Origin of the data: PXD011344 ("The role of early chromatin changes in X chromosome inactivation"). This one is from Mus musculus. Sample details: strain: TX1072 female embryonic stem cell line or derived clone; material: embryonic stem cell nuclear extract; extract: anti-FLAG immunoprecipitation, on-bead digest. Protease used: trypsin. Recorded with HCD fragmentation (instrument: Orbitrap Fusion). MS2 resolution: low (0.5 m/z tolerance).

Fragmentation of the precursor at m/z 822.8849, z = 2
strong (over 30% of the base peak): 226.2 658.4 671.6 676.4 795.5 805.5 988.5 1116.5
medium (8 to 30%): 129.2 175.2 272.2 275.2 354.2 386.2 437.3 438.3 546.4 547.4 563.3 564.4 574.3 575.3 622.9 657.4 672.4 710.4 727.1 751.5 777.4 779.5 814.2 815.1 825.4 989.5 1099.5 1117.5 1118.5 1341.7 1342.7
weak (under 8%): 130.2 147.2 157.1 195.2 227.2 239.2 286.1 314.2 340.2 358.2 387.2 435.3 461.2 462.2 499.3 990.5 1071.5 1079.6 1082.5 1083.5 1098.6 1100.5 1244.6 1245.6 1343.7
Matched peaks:
272.2,y(2) +PR
435.3,y(3) +Y
563.3,y(4) +Q
825.4,y(6) +FD
988.5,y(7) +Y
1116.5,y(8) +Q
1244.6,y(9) +K
622.9,y(9)²⁺
1341.7,y(10) +P
671.6,y(10)²⁺
779.5,y(12)²⁺ +SE
657.4,b(6)
1082.5,b(9) +YFD
546.4,y(4)-NH3
1098.6,y(8)-H2O
1099.5,y(8)-NH3
286.1,b(3)-H2O
147.2,a(2)
175.2,y(1) or b(2)
814.2,prec-H2O²⁺
564.4,y(4) 13C
989.5,y(7) 13C
1083.5,b(9) 13C
1100.5,y(8)-NH3 13C
1117.5,y(8) 13C
1245.6,y(9) 13C
Peptide call: SSEPKQYFDQYPR
Match confidence: 99%
PTMs: none | Formula: C74H105N19O24 | Explained intensity: 45% | Cleavages seen: 9 of 12 | From protein: Tight junction protein 1 (Tjp1, P39447) | Location: 1184-1196 | Neutral mass: 1643.755 Da | Order not shown by the fragments: S2-E3, F8-D9, P12-R13